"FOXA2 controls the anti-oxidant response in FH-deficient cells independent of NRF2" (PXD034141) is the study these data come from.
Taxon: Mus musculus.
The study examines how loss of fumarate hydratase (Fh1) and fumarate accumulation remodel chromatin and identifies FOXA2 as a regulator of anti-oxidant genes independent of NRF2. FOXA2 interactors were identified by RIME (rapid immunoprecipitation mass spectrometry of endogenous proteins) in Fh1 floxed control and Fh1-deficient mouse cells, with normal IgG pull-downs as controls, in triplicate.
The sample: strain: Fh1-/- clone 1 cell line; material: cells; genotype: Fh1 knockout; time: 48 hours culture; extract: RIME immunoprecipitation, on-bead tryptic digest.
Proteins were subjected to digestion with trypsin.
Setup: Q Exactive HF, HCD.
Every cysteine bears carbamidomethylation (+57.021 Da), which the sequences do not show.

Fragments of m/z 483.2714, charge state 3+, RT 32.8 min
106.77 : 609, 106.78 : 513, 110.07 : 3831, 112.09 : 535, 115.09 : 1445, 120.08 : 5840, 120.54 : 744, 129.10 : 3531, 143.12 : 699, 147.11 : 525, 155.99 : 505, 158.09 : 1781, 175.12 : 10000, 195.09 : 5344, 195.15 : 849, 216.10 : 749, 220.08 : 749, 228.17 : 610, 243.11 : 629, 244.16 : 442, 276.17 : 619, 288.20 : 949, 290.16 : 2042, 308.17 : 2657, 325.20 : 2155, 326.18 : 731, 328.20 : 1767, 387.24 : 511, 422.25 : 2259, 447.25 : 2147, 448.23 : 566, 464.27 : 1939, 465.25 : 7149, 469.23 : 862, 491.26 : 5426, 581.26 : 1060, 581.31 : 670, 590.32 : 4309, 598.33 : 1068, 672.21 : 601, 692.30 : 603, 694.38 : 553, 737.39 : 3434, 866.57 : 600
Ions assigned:
175.12,y1 +R
276.17,y2 +T
491.26,y4 +SQ
590.32,y5 +V
737.39,y6 +F
598.33,b5
158.09,y1-NH3
581.31,b5-NH3
694.38,b6-NH3
112.09,imm(R-NH3)
120.08,imm(F)
Interpretation: LKNQNIFVSQTR
Match confidence: 98%
Chemical formula: C63H106N20O19
Theoretical neutral mass: 1446.7943 Da
Intensity explained: 40%
Residues whose order the peaks leave open: L1-N5, S9-Q10